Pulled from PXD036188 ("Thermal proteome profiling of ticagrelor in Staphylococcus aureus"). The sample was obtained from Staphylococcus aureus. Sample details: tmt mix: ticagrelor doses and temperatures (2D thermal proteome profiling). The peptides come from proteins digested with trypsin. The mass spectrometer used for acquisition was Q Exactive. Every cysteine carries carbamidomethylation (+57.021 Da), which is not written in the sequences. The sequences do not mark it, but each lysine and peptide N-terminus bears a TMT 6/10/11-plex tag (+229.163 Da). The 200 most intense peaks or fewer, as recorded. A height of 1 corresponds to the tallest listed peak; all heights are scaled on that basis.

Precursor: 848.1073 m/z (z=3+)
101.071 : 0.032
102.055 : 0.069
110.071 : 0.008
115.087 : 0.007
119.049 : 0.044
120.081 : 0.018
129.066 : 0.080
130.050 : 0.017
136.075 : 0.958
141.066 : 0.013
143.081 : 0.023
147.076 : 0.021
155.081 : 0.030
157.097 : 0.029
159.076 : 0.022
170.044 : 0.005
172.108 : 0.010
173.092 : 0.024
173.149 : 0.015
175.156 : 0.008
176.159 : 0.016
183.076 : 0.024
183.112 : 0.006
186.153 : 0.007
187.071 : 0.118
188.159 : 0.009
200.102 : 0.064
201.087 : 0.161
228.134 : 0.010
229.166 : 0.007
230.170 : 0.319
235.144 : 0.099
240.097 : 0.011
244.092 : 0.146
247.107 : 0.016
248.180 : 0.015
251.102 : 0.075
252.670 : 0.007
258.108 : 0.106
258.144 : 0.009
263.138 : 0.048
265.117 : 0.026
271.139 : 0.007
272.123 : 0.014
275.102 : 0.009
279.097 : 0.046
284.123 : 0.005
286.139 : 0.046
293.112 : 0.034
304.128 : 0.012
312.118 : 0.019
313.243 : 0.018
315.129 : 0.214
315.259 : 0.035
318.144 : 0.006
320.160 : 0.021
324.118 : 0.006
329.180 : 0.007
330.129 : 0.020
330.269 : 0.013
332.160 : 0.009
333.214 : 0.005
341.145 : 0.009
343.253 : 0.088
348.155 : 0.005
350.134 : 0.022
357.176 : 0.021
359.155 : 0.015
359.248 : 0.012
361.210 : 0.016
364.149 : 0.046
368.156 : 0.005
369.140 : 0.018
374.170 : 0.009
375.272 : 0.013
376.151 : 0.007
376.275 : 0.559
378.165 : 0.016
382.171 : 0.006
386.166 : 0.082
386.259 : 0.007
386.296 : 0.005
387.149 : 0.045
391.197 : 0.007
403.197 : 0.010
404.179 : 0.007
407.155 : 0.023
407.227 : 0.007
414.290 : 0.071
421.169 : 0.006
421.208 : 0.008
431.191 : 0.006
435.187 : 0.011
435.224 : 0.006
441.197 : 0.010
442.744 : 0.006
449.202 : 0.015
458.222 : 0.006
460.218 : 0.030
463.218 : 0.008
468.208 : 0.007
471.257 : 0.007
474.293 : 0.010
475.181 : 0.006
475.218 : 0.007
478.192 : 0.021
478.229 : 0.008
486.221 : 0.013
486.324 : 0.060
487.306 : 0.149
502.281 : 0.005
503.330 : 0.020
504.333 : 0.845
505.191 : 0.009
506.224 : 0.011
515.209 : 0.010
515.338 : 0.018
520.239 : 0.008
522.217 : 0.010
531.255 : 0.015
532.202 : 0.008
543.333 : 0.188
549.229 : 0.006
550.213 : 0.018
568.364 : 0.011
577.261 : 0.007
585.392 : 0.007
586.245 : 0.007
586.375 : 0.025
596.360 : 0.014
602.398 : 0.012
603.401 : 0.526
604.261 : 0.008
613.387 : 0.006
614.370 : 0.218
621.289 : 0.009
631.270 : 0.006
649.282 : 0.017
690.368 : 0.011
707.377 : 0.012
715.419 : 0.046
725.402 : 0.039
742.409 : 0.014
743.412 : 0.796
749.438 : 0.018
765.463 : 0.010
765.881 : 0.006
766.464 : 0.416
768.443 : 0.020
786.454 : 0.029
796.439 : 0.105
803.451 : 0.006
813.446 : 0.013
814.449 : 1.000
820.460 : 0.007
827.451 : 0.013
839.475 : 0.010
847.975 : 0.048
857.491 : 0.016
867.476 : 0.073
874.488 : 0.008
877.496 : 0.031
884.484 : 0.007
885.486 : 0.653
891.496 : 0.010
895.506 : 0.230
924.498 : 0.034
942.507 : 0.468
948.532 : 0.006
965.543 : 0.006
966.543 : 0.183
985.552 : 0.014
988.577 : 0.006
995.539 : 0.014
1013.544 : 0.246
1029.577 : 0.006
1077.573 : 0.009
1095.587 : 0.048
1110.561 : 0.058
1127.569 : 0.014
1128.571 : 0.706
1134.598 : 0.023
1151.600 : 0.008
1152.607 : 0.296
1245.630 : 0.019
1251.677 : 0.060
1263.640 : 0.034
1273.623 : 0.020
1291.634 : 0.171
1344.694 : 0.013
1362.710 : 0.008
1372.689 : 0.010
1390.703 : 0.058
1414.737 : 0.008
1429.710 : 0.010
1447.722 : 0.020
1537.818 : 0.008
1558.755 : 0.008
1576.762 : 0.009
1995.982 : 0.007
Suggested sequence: IAEAEAAGADYVGEAEYVQK
Estimated probability: 99%
Modified residues: only the fixed ones | Molecular formula: C107[13C]8H178N24[15N]2O38 | Calculated monoisotopic mass: 2541.3004 Da | Precursor mass error: -0.1 ppm | Matched intensity: 91% | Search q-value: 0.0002 | Source protein: Large ribosomal subunit protein uL1 (rplA, P66091) | Protein positions: 84-103 | Organism: Staphylococcus aureus | Measured neutral mass: 2541.300 Da | Order not fixed by the main ion series: none
Fragment matches: 101.071 (imm. Q), 102.055 (imm. E), 115.087 (internal-AA-CO), 129.066 (internal-AG), 136.075 (imm. Y), 143.081 (internal-AA), 157.097 (internal-VG), 159.076 (internal-AD-CO), 173.092 (internal-AE-CO), 183.076 (internal-AE-H2O), 187.071 (internal-AD), 200.102 (internal-AAG), 201.087 (internal-AE), 228.134 (internal-VQ), 230.170 (tag ion), 235.144 (internal-YV-CO), 240.097 (internal-GEA-H2O), 244.092 (internal-GAD), 251.102 (internal-DY-CO), 252.670 (y2²⁺), 258.108 (internal-GEA), 263.138 (internal-YV), 265.117 (internal-EY-CO), 271.139 (internal-AAGA), 272.123 (internal-AEA), 275.102 (internal-EY-H2O), 279.097 (internal-DY), 286.139 (internal-VGE), 293.112 (internal-EY), 312.118 (internal-EAE-H2O), 315.129 (internal-AGAD), 315.259 (a1), 320.160 (internal-YVG), 330.129 (internal-EAE), 343.253 (b1), 350.134 (internal-ADY), 357.176 (internal-VGEA), 359.248 (y1-NH3), 364.149 (internal-AEY), 376.275 (y1), 378.165 (internal-DYV), 386.296 (a2), 387.149 (internal-GEAE), 391.197 (internal-YVQ), 407.155 (internal-GADY), 414.290 (b2), 435.187 (internal-DYVG), 449.202 (internal-ADYV), 463.218 (internal-AEYV), 486.324 (y2-H2O), 487.306 (y2-NH3), 504.333 (y2), 515.338 (a3), 520.239 (internal-EYVQ), 543.333 (b3), 585.392 (y3-H2O), 586.375 (y3-NH3), 596.360 (b4-H2O), 603.401 (y3), 614.370 (b4), 715.419 (a5), 725.402 (b5-H2O), 743.412 (b5), 749.438 (y4-NH3), 766.464 (y4), 786.454 (a6), 796.439 (b6-H2O), 814.449 (b6), 857.491 (a7), 867.476 (b7-H2O), 877.496 (y5-H2O), 885.486 (b7), 895.506 (y5), 924.498 (b8-H2O), 942.507 (b8), 948.532 (y6-H2O), 966.543 (y6), 985.552 (a9), 995.539 (b9-H2O), 1013.544 (b9), 1077.573 (y7-H2O), 1095.587 (y7), 1110.561 (b10-H2O), 1128.571 (b10), 1134.598 (y8-H2O), 1152.607 (y8), 1251.677 (y9), 1263.640 (a11), 1273.623 (b11-H2O), 1291.634 (b11), 1362.710 (a12), 1372.689 (b12-H2O), 1390.703 (b12), 1414.737 (y10), 1429.710 (b13-H2O), 1447.722 (b13), 1558.755 (b14-H2O), 1576.762 (b14)